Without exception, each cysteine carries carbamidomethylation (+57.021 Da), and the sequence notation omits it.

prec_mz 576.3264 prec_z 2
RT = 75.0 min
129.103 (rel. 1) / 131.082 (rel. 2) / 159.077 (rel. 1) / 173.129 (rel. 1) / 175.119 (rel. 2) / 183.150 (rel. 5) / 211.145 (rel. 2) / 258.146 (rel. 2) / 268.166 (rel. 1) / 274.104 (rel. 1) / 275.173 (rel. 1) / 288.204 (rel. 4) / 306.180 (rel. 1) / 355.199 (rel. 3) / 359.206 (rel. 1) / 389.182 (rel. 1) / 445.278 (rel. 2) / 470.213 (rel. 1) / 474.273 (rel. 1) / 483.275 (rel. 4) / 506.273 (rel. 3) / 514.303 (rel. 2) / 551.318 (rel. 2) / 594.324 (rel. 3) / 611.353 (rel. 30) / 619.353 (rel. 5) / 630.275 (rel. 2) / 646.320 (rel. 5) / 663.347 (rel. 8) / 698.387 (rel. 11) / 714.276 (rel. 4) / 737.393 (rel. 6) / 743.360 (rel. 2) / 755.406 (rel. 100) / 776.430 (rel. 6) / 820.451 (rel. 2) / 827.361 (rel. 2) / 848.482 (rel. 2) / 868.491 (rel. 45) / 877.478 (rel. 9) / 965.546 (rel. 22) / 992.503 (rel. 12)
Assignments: 175.119 (y1), 183.150 (internal PL-CO), 211.145 (internal PL), 258.146 (internal LGS), 268.166 (internal PLG), 288.204 (y2), 306.180 (y5²⁺), 355.199 (internal SPLG), 474.273 (y9-H2O²⁺), 483.275 (y9²⁺), 514.303 (y4), 594.324 (y5-NH3), 611.353 (y5), 698.387 (y6), 737.393 (y7-H2O), 755.406 (y7), 868.491 (y8), 965.546 (y9)
Putative peptide: VSPLGSPPELR
Probability correct: 99%
Could also be: -
Modifications: none
Elemental formula: C51H86N14O16
Calculated monoisotopic mass: 1150.6346 Da
Explained intensity: 76%
Stretches of unproven order: V1-S2, P8-E9

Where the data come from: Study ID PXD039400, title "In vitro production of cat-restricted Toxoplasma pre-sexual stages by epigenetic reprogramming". Organisms in this study: Homo sapiens and Toxoplasma gondii RH. The study tests whether the transcription factors AP2XII-1 and AP2XI-2 repress merozoite genes in Toxoplasma tachyzoites. Human fibroblasts were infected with an RH strain in which both factors carry auxin-inducible degrons. The cells were treated with indole-3-acetic acid for 24, 32 or 48 h or mock-treated, and whole-proteome changes were measured in three biological replicates per condition. Sample details: strain: RH AP2XII-1 mAID / AP2XI-2 mAID; material: infected human foreskin fibroblast cells; genotype: AP2XII-1 and AP2XI-2 conditional double knockdown (auxin-inducible degron); treatment: indole-3-acetic acid (AP2 depletion); time: 48 h; medium: DMEM with 10% fetal bovine serum. The sample was digested using trypsin. Run on Q Exactive HF.